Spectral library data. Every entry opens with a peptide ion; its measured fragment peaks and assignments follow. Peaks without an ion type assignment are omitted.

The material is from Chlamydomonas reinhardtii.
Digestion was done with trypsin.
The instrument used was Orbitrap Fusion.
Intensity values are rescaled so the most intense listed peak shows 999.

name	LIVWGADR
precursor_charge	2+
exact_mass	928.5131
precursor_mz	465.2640
• 86.097 — 999 imm(L/I)
• 199.180 — 977 a2
• 703.349 — 785 y6
• 604.281 — 679 y5
• 227.175 — 573 b2
• 418.203 — 402 y4
• 175.119 — 255 y1
• 72.081 — 230 imm(V)
• 294.131 — 90 y5-NH3(2+)
• 258.159 — 72 int. VW-CO
• 286.154 — 72 int. VW
• 401.176 — 58 y4-NH3
• 159.091 — 36 imm(W)
• 816.435 — 31 y7
• 326.242 — 26 b3
• 587.252 — 25 y5-NH3
• 273.120 — 24 y2-NH3
• 361.183 — 24 y3
Estimated confidence: 0.99

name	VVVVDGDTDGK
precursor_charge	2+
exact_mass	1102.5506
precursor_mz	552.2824
• 171.149 — 999 a2
• 905.421 — 877 y9
• 199.144 — 808 b2
• 806.353 — 638 y8
• 707.284 — 633 y7
• 592.257 — 299 y6
• 204.134 — 135 y2
• 298.212 — 102 b3
• 420.209 — 100 y4
Estimated confidence: 0.99

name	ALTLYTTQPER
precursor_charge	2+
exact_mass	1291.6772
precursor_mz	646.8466
• 894.432 — 999 y7
• 731.368 — 838 y6
• 401.214 — 448 y3
• 286.176 — 446 b3
• 1108.563 — 328 y9
• 268.165 — 308 b3-H2O
• 157.133 — 303 a2
• 381.249 — 287 b4-H2O
• 1007.516 — 247 y8
• 187.144 — 214 int. LT-CO
• 630.321 — 211 y5
• 185.128 — 207 b2
• 136.076 — 175 imm(Y)
• 529.273 — 162 y4
• 175.119 — 155 y1
• 378.201 — 140 int. TLY
• 384.188 — 114 y3-NH3
• 215.139 — 107 int. LT
Estimated confidence: 0.99

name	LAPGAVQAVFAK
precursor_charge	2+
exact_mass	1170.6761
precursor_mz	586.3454
• 494.284 — 999 y10(2+)
• 890.509 — 173 y9
• 663.382 — 97 y6
• 226.118 — 93 int. APG
• 157.133 — 67 a2
• 524.283 — 58 int. PGAVQA
• 987.562 — 57 y10
• 365.218 — 53 y3
• 762.451 — 52 y7
• 535.323 — 50 y5
• 185.128 — 50 b2
• 155.081 — 47 int. PG
• 325.186 — 44 int. PGAV
• 120.081 — 42 imm(F)
• 529.804 — 39 y11(2+)
• 833.490 — 35 y8
• 646.355 — 34 y6-NH3
• 147.113 — 32 y1
• 218.150 — 29 y2
• 129.102 — 24 y1-H2O
• 464.288 — 20 y4
• 228.134 — 20 int. VQ
Estimated confidence: 0.99

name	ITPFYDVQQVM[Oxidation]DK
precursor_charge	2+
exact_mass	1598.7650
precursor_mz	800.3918
• 693.324 — 999 y11(2+)
• 1141.521 — 251 y9
• 215.139 — 157 b2
• 764.359 — 149 y6
• 863.431 — 147 y7
• 187.144 — 139 a2
• 1288.587 — 125 y10
• 523.220 — 111 int. PFYD
• 1385.635 — 98 y11
• 636.300 — 90 y5
Estimated confidence: 0.99